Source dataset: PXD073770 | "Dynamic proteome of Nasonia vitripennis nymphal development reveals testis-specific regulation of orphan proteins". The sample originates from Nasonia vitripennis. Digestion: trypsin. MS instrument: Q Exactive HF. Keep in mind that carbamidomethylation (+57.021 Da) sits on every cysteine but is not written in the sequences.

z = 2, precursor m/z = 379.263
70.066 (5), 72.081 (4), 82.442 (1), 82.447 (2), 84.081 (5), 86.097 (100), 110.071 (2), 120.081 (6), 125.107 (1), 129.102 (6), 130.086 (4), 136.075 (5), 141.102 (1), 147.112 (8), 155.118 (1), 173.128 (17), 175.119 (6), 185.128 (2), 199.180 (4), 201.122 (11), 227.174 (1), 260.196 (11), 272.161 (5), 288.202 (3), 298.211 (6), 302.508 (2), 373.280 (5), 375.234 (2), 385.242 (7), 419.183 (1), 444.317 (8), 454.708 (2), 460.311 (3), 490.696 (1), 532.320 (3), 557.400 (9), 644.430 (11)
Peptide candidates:
1) LSLALLK	99%
Matched intensity: 82% | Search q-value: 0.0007 | Neutral mass: 756.511 Da | Residues whose order the peaks leave open: none
Peak annotations:
Imm-L/I: 86.097
a2: 173.128
y6: 644.430
b2: 201.122
y2: 260.196
y5: 557.400
y1: 147.112
y4: 444.317
b4: 385.242
internal LAL: 298.211
y1-H2O: 129.102
Imm-K-NH3: 84.081
y3: 373.280
internal SLA: 272.161
internal LL-CO: 199.180
y1-NH3: 130.086
internal LA: 185.128
internal LL: 227.174